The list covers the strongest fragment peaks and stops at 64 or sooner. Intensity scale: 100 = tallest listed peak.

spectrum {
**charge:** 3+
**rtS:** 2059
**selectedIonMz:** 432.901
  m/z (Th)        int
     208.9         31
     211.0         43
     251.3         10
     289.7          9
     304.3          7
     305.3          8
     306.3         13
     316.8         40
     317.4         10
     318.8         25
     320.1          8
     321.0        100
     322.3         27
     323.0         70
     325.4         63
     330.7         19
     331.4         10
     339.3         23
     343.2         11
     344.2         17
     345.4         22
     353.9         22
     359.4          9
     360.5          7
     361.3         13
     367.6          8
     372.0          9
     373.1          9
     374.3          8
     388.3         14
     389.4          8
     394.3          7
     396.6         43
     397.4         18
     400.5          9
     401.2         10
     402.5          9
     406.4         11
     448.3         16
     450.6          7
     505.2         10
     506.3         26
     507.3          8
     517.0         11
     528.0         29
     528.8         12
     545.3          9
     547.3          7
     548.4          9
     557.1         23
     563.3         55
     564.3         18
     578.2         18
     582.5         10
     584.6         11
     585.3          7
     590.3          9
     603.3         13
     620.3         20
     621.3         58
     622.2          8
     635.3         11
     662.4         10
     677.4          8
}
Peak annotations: b3 (322.3), y9^2 (557.1), b6^2 (339.3), y5 (620.3), b5 (578.2), y4 (448.3), y3 (361.3), b5^2 (289.7), b6 (677.4)
Best match: ALHQQVD(+57.02)SLTK
Probability correct: 45%
Runners-up: ALHQQVDSLTK(+57.02) (15%); ALH(+57.02)QQVDSLTK (5%); another sequence or form (35%)
The fragments leave the site open.
Observed mass: 1295.681 Da

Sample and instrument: Sample: Pseudomonas putida KT2440. Experimental condition: strain: KT2440; material: soluble cell lysate, Ni-Sepharose eluate; treatment: His6-PhaF bait pull-down; medium: M63 nitrogen-limited minimal medium with 15 mM sodium octanoate; time: 24 hours; extract: Ni-Sepharose affinity elution. The digesting enzyme was trypsin. The spectra come from LTQ Orbitrap Velos, and fragmentation was by CID. Fragments were measured at unit resolution, so match them within 0.5 m/z.